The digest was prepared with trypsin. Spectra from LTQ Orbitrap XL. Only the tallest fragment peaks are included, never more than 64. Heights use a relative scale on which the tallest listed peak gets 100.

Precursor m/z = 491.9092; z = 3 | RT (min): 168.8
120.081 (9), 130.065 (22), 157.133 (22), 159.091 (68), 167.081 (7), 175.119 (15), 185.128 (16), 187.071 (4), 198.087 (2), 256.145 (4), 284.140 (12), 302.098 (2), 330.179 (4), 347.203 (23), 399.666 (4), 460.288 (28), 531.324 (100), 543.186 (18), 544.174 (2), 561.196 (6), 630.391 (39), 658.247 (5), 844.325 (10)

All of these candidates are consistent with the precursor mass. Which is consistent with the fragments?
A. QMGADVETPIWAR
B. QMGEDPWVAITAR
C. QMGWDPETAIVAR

(B)
For the b and y ions, the match counts are 1 for A, 8 for B and 3 for C.

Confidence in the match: confident, 99%
Assignments:
531.324,y5+
159.091,Imm-W
630.391,y6+
460.288,y4+
347.203,y3+
157.133,internal AI-CO
543.186,b5-H2O+
185.128,internal AI
175.119,y1+
284.140,internal PW
844.325,b7+
561.196,b5+
658.247,b6+
187.071,internal GE
256.145,internal PW-CO
330.179,y3-NH3+
544.174,b5-NH3+
302.098,internal GED